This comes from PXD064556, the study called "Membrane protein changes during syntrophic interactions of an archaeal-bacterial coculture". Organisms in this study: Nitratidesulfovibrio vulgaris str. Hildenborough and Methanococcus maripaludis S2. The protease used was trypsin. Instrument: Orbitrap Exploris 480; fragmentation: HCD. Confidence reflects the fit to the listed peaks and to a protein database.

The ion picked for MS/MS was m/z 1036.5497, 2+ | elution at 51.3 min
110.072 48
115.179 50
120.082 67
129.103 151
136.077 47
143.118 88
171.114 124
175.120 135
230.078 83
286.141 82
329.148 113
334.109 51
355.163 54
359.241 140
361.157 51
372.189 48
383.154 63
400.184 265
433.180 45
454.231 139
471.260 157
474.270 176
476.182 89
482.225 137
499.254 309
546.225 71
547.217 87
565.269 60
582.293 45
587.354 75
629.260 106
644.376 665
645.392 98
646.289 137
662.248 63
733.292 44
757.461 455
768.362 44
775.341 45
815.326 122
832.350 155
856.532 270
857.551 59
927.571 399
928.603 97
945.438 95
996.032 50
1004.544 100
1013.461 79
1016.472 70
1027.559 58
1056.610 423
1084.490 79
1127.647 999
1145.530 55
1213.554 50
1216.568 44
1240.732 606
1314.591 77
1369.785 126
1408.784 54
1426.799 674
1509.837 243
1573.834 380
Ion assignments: y(1) +R 175.12, y(3) +AL 359.24, y(4) +D 474.27, y(5) +L 587.35, y(6) +G 644.38, y(7) +I 757.46, y(8) +V 856.53, y(9) +A 927.57, y(10) +E 1056.61, y(11) +A 1127.65, y(12) +I 1240.73, y(13) +E 1369.79, y(14) +G 1426.80, y(15) +M(ox) 1573.83, b(2) +AV 171.11, b(3) +D 286.14, b(4) +N 400.18, b(5) +V 499.25, b(6) +M(ox) 646.29, b(8) +GE 832.35, b(9) +I 945.44, b(10) +A 1016.47, b(11) +E 1145.53, b(12) +A 1216.57, y(14)-18 1408.78, y(15)-64 1509.84, b(4)-17 383.15, b(5)-17 482.23, b(6)-64 582.29, b(6)-17 629.26, b(8)-17 815.33, a(2) 143.12, a(4) 372.19, a(5) 471.26, prec-64^2+ 1004.54, internal-DN 230.08, internal-VDN 329.15, internal-M(ox)GE 334.11, internal-NVM(ox) 361.16, internal-VM(ox)GE 433.18, internal-DNVM(ox) 476.18
Candidate: AVDNVM(ox)GEIAEAVIGLDALR - 99%
Calculated monoisotopic mass: 2071.0620 Da | Error: +11.0 ppm | Bond coverage: 17 of 19 | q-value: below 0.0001 | Species: Nitratidesulfovibrio vulgaris | Order not fixed by the main ion series: A1-V2, A18-L19